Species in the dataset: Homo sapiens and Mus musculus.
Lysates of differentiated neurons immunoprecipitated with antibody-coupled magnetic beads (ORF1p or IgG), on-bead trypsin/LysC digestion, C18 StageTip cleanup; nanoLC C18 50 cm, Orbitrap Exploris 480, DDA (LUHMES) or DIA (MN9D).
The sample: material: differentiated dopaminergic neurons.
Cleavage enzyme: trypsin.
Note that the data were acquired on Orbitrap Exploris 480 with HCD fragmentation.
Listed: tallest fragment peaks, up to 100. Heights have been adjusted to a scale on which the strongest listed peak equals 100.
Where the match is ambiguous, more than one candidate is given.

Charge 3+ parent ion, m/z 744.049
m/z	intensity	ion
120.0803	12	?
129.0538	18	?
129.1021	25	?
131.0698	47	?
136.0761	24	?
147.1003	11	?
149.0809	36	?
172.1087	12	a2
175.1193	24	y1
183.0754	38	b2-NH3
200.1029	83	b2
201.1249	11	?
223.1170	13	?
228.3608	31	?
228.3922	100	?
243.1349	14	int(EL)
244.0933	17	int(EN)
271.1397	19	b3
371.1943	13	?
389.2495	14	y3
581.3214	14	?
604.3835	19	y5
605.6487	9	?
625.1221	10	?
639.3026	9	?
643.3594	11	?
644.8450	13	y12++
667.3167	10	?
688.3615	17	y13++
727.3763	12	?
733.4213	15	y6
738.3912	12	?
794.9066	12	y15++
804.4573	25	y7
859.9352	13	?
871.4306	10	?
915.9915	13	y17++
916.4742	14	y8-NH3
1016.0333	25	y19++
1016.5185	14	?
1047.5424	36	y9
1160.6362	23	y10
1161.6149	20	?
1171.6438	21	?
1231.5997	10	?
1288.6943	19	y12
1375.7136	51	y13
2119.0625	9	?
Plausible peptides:
- AQAELENVSGALNEAESKTIR, confident, 99%
Modified residues: none
Calculated monoisotopic mass: 2229.1237 Da
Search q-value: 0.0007
Precursor neutral mass: 2229.125 Da